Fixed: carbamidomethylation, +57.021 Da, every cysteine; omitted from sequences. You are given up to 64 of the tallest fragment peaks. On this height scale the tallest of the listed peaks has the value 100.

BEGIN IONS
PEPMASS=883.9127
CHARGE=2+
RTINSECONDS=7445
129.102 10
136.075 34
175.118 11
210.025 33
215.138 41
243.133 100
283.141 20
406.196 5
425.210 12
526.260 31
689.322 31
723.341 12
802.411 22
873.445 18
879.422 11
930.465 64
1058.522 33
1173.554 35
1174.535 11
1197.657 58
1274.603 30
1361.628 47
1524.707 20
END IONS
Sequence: IEYSTDQGALYTSYR (99%)
Modified residues: none; Molecular formula: C78H115N19O28; Explained intensity: 77%; Backbone bonds with an ion: 12 of 14; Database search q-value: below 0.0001; Neutral mass: 1765.811 Da
Marked peaks: [(136.075, "Y immonium"), (175.118, "y1"), (215.138, "a2"), (243.133, "b2"), (406.196, "b3"), (425.210, "y3"), (526.260, "y4"), (689.322, "y5"), (802.411, "y6"), (873.445, "y7"), (930.465, "y8"), (1058.522, "y9"), (1173.554, "y10"), (1274.603, "y11"), (1361.628, "y12"), (1524.707, "y13")]

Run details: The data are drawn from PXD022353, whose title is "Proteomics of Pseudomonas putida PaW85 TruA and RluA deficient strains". In terms of species, the sample is from Pseudomonas putida KT2440. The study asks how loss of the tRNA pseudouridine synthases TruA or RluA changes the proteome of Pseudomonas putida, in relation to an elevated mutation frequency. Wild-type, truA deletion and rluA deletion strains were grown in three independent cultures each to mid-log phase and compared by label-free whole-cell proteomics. The peptides come from proteins digested with trypsin. For these measurements the instrument was LTQ Orbitrap XL.